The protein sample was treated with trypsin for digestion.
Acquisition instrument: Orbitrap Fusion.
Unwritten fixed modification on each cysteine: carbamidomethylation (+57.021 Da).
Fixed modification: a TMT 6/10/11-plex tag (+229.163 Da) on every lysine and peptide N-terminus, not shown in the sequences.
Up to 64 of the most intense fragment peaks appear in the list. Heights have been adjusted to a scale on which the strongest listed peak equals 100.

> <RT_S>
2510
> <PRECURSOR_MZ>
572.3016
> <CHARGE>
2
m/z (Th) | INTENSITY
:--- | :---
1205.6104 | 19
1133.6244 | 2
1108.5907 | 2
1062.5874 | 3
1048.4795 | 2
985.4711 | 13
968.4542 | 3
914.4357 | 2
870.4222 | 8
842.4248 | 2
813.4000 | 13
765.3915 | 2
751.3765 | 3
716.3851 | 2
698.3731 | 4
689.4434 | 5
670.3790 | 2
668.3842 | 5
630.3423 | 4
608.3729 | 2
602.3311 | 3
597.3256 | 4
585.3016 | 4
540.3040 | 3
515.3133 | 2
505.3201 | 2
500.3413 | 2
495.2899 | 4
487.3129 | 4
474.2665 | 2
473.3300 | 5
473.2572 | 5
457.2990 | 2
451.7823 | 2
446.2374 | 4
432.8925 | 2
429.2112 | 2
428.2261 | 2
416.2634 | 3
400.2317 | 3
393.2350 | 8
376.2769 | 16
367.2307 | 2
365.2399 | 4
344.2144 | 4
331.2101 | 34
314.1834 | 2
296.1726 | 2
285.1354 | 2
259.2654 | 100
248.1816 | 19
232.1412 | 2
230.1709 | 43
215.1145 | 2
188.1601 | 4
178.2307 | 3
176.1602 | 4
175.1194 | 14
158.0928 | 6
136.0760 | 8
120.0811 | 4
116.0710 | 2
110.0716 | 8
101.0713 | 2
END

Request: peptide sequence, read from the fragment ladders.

For precursor m/z 572.3016 and charge 2+: neutral mass 1142.589 Da.

Reading from the C-terminal end, the y series starts at water plus a proton (19.018):
y1 175.1194: +156.1016 = R
y? 331.2101: +156.0907 = a gap that could be R, or G + V
y? 446.2374: +115.0273 = D
y? 751.3765: +305.1391 = residues not identified by this step
Going from the last y ion to the whole peptide (MH+): 392.22 = Y with the terminal +229.16

b series read N-terminus first; origin at a proton (1.007):
b1 393.2350: +392.2277 = Y with the terminal +229.16
b2 540.3040: +147.0690 = F
b3 597.3256: +57.0216 = G
b4 698.3731: +101.0475 = T
b5 813.4000: +115.0269 = D
b6 870.4222: +57.0222 = G
The gap from the last b ion to the whole peptide (MH+, less water) is 255.16, which corresponds to a gap that could be R + V

Between the cleavages of b 870.4222 and y 175.1194, by the precursor mass: 99.06 = V

Result: YFGTDGVR, 1142.592 Da (calculated).

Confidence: very high
Ion assignments:
175.1194: y1
331.2101: y3
446.2374: y4
751.3765: y7
393.2350: b1
540.3040: b2
597.3256: b3
698.3731: b4
813.4000: b5
870.4222: b6
158.0928: y1-NH3
314.1834: y3-NH3
428.2261: y4-H2O
429.2112: y4-NH3
365.2399: a1
670.3790: a4
842.4248: a6
120.0811: imm F
136.0760: imm Y
230.1709: tag ion